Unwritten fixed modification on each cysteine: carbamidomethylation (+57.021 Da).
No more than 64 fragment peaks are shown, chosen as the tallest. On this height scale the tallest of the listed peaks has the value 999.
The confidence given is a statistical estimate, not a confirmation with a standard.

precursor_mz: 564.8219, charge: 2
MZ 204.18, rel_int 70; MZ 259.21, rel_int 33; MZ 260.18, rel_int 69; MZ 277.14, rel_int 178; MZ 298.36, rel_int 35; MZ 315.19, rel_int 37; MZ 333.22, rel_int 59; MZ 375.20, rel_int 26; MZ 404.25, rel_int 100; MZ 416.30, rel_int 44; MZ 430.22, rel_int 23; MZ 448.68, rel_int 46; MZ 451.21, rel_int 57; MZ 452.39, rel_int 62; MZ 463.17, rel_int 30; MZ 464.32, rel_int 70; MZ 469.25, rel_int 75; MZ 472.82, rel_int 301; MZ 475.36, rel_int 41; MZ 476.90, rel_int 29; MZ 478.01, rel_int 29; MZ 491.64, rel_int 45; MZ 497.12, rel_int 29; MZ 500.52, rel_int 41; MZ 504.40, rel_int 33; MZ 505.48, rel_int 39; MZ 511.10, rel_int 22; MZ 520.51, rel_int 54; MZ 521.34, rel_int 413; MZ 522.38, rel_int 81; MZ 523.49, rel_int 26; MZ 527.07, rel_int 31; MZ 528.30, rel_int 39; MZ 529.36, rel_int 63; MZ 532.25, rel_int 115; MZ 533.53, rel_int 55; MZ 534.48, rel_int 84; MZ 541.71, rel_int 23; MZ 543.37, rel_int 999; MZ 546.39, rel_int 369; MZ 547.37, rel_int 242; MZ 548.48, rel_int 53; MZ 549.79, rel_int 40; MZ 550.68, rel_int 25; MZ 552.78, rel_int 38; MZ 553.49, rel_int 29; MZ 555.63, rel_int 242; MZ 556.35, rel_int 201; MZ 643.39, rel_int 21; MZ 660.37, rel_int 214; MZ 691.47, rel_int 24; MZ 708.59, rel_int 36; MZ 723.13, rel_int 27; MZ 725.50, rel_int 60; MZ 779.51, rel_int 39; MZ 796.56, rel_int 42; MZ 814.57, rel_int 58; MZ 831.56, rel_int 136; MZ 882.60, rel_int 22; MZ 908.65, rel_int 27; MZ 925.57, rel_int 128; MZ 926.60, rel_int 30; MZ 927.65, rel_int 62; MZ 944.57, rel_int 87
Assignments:
y2	204.18
b3	298.36
y3-H2O	315.19
y3	333.22
y4	404.25
y7++	416.30
b4-NH3	452.39
y8++	472.82
y9++	529.36
y5	532.25
prec-H2O++	555.63
y6-NH3	643.39
y6	660.37
b6	725.50
b7-NH3	779.51
b7	796.56
y7	831.56
b8	925.57
y8	944.57
Sequence: ALIK(+43.01)QQAEGK [highly likely]
Molecular formula: C48H85N15O16
Theoretical neutral mass: 1127.6299 Da
Error: -0.6 ppm
Share of listed intensity explained: 32%
Bond coverage: 8 of 9

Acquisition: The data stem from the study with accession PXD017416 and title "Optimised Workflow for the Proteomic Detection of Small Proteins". The origin of the sample is Bacillus subtilis subsp. subtilis str. 168. Conditions of this sample: strain: 168 trp+; material: cells; extract: Lys-C digest; method: LTQ Orbitrap Elite, CID. These are CID spectra. Fragments were measured at unit resolution, so match them within 0.5 m/z.